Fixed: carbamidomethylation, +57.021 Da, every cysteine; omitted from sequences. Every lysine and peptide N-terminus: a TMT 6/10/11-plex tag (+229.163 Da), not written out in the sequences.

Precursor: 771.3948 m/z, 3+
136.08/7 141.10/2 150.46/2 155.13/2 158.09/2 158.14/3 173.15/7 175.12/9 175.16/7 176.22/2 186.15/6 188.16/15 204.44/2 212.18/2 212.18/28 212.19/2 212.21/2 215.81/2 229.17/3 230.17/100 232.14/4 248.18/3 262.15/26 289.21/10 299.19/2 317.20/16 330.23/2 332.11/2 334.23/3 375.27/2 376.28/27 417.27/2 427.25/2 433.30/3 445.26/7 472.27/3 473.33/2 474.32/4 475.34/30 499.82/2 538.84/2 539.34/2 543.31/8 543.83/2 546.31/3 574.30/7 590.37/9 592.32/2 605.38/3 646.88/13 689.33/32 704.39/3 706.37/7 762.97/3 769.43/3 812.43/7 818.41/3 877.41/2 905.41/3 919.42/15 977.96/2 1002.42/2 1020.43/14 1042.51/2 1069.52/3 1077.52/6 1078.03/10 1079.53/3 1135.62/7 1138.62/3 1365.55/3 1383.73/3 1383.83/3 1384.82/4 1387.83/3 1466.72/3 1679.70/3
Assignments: 376.28 [y(1)] | 475.34 [y(2)] | 590.37 [y(3)] | 474.32 [y(4)^2+] | 538.84 [y(5)^2+] | 646.88 [y(7)^2+] | 704.39 [y(8)^2+] | 812.43 [y(10)^2+] | 317.20 [b(1)] | 445.26 [b(2)] | 574.30 [b(3)] | 689.33 [b(4)] | 905.41 [b(6)] | 1020.43 [b(7)] | 1365.55 [b(10)] | 919.42 [b(12)^2+] | 427.25 [b(2)-H2O] | 1002.42 [b(7)-H2O] | 289.21 [a(1)] | 417.27 [a(2)] | 546.31 [a(3)] | 877.41 [a(6)] | 332.11 [internal EDS] | 230.17 [tag ion] | 539.34 [y(5)^2+ isotope]
What it could be:
1. SQEDSEDSEEKDVK	0.99
PTMs: only the fixed ones; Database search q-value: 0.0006; Protein match: Nuclear ubiquitous casein and cyclin-dependent kinase substrate 1 (Nucks1, Q80XU3); Location: 54-67; Taxon: Mus musculus; Neutral mass: 2311.163 Da; Specificity: one end was not made by the enzyme; Order not fixed by the main ion series: S5-E6, S8-E9

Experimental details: The sample is from Mus musculus. Mice were colonized from birth with the minimal microbiota Oligo-MM with or without Extibacter muris and fed a low-fat or high-fat diet for eight weeks. Liver proteomes were measured by TMT-labelled untargeted proteomics to assess the effect of E. muris colonization. Sample conditions: material: liver. The proteins were cleaved with trypsin. Instrument | Q Exactive HF.